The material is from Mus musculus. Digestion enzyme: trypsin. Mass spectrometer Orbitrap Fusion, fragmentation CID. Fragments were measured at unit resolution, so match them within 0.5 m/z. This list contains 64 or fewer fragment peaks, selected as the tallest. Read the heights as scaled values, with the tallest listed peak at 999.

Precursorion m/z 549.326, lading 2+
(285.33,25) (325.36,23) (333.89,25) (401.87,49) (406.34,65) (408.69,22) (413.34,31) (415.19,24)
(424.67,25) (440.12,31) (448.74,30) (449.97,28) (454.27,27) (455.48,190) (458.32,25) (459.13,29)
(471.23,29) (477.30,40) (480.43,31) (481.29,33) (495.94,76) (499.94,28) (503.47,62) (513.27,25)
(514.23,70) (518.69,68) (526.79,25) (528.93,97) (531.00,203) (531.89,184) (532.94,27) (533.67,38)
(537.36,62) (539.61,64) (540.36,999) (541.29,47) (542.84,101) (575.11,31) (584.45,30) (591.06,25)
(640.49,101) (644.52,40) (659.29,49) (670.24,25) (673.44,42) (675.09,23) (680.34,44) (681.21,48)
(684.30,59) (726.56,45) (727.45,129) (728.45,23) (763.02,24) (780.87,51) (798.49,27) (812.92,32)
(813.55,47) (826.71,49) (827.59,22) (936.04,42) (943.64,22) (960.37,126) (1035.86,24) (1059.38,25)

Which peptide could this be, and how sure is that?
IGTVSPLFQK(+8.01) (good)

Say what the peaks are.
455.48 [y8-H2O++], 458.32 [b5], 537.36 [b6-H2O], 540.36 [prec-H2O++], 640.49 [y5], 727.45 [y6], 728.45 [y6 isotope], 943.64 [b9]

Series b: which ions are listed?
b5 and b9.

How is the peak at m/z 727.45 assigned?
At m/z 727.45 the ion is y6, which denotes the last 6 residues (SPLFQK), charge 1+.